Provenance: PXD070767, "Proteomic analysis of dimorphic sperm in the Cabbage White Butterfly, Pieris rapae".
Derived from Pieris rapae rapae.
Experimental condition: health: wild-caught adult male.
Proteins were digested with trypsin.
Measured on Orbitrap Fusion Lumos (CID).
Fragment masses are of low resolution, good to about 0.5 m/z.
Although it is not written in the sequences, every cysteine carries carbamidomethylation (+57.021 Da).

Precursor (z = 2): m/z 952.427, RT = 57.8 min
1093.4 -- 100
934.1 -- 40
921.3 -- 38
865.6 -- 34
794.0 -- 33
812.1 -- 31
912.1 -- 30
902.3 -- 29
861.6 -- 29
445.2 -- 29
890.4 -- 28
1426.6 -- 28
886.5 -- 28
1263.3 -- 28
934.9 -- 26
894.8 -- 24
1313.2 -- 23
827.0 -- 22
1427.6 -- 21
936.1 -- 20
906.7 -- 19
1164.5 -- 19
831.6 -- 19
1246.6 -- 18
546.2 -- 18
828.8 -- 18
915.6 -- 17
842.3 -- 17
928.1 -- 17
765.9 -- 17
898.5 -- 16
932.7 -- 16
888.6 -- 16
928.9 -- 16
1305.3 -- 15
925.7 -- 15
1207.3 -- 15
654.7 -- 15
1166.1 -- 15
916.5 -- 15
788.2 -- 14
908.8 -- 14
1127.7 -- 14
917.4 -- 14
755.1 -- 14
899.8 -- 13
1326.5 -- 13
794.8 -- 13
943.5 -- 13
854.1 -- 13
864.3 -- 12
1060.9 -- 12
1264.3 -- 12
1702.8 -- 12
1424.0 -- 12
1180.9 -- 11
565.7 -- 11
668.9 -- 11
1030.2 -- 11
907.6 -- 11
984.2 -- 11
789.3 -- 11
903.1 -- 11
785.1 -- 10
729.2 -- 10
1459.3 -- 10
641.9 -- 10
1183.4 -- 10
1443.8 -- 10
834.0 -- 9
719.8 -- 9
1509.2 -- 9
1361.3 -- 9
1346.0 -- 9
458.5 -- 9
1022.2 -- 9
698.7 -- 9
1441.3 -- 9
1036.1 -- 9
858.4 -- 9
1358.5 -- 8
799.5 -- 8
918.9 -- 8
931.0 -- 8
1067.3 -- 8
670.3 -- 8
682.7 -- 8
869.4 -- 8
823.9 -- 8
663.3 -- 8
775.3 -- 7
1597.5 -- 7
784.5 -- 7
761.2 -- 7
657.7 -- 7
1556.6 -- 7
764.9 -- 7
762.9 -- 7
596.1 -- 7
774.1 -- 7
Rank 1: YSNIYGIGDCTNTPNSK, probability 99%
Bond coverage: 6 of 16 | Protein match: Sulfide:quinone oxidoreductase, mitochondrial (PIBRA_LOCUS179, A0A9P0SDK7) | Residues: 319-335 | Neutral mass: 1902.839 Da
Assigned peaks:
m/z 445.2: y4
m/z 546.2: y5
m/z 670.3: a6
m/z 921.3: y8
m/z 943.5: prec-H2O^2
m/z 1093.4: y10
m/z 1358.5: b12
m/z 1426.6: y13
m/z 1427.6: y13+i
m/z 1556.6: b14